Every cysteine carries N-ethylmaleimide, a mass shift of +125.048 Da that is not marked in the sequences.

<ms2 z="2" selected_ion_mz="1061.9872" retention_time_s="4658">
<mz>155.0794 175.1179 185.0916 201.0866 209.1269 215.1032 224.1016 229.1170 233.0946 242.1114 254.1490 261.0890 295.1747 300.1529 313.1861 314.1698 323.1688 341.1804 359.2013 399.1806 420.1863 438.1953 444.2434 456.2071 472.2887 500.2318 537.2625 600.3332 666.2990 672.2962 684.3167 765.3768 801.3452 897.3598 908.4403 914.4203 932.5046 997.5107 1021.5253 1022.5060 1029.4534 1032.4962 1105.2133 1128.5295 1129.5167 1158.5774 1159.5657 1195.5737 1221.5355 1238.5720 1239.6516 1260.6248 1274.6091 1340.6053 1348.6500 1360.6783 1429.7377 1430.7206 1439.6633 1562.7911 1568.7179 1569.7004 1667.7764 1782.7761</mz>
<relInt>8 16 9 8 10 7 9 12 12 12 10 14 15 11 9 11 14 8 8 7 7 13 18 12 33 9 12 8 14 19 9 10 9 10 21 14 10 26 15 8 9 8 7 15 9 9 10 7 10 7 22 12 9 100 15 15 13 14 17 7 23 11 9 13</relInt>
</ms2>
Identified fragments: 444.2434 -> y4 | 672.2962 -> y5 | 801.3452 -> y6 | 914.4203 -> y7 | 1029.4534 -> y8 | 1128.5295 -> y9 | 1340.6053 -> y11 | 1439.6633 -> y12 | 1568.7179 -> y13 | 1667.7764 -> y14 | 1782.7761 -> y15 | 155.0794 -> b2 | 242.1114 -> b3 | 341.1804 -> b4 | 456.2071 -> b5 | 684.3167 -> b7 | 224.1016 -> b3-H2O | 323.1688 -> b4-H2O | 438.1953 -> b5-H2O | 537.2625 -> b6-H2O | 666.2990 -> b7-H2O | 765.3768 -> b8-H2O | 313.1861 -> a4 | 185.0916 -> int. PS | 201.0866 -> int. EA | 215.1032 -> int. VD | 229.1170 -> int. VE | 314.1698 -> int. VDV
Candidate: GPSVDVEVPDVDLECPEAK (90%)
Mods: only the fixed ones | Formula: C91H143N21O35S | Precursor mass error: -8.4 ppm | Bond coverage: 13 of 18 | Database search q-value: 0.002

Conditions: Sample: Rattus norvegicus. Conditions of this sample: material: cardiac mitochondria; treatment: ex vivo ischemia-reperfusion; medium: hyperglycemic Krebs-Henseleit buffer. Proteins were digested with trypsin. Spectrometer: Q Exactive HF.